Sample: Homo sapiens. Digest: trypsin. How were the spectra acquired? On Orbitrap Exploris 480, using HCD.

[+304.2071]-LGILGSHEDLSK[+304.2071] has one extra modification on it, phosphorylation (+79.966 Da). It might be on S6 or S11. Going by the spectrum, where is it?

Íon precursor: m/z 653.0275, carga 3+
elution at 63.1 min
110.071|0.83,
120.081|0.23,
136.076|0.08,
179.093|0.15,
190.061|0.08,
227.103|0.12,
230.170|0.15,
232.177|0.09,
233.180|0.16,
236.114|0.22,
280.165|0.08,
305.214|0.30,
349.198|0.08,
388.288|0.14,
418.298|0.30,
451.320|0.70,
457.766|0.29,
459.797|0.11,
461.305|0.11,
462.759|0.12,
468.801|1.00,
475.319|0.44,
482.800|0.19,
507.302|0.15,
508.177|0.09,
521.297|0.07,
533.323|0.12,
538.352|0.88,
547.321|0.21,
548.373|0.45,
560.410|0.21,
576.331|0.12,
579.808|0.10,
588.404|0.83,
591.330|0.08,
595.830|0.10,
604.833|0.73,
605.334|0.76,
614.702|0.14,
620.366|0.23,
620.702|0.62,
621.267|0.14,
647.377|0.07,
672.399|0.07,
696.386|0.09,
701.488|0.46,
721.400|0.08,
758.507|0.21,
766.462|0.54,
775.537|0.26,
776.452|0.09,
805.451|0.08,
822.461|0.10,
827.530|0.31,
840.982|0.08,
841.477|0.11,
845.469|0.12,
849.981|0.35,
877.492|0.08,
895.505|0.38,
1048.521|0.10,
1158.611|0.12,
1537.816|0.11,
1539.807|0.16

y2 at 538.352, y4 at 766.462 and y5 at 895.505 can be explained by S6 but not by S11. The answer is S6, corresponding to [+304.2071]-LGILGS[+79.9663]HEDLSK[+304.2071].

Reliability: 0.99
Peaks accounted for:
Imm-H: 110.071
whole tag: 305.214
b1: 418.298
y1: 451.320
b2: 475.319
b7-H3PO4++: 482.800
y2: 538.352
b8-H3PO4++: 547.321
a3: 560.410
y8-H3PO4++: 579.808
b3: 588.404
b9-H3PO4++: 604.833
b9-H3PO4++ iso1: 605.334
p-H3PO4+++: 620.366
b4: 701.488
y11-H3PO4++: 721.400
b5: 758.507
y4: 766.462
b6-H3PO4: 827.530
y5-H2O: 877.492
y5: 895.505
y8-H3PO4: 1158.611